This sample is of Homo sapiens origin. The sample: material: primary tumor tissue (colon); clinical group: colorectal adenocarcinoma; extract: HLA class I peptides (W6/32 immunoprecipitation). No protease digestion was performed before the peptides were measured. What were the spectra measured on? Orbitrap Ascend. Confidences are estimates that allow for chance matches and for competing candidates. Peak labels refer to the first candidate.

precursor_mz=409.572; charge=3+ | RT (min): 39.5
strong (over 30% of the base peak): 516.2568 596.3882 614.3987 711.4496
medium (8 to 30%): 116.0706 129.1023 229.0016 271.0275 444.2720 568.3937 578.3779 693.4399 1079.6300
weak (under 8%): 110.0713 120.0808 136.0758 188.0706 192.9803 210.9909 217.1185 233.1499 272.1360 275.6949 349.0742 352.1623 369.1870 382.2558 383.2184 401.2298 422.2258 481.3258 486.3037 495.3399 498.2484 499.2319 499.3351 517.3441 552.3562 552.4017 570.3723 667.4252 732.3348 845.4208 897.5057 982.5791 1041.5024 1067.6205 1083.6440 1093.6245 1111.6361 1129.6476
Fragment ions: b4+ (516.2568), y6+ (711.4496), y5-H2O+ (596.3882), y5+ (614.3987), y1+ (116.0706), y6-H2O+ (693.4399), y9+ (1079.6300), Imm-F (120.0808), y4+ (486.3037), b3+ (401.2298), b9-H2O+ (1093.6245), b4-NH3+ (499.2319), internal-KRLT (499.3351), y8+ (982.5791), internal-PKR (382.2558), b9+ (1111.6361), b3-H2O+ (383.2184), b7+ (897.5057), a9+ (1083.6440), y2+ (217.1185), internal-PKRL (495.3399), internal-PRD (369.1870), internal-RD (272.1360), b4-H2O+ (498.2484)
Top hit: FPRDPKRLTP 0.99
Chemical formula: C56H91N17O14; Matched intensity: 70%; Bonds covered: 9 of 9; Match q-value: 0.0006; Taxon: Homo sapiens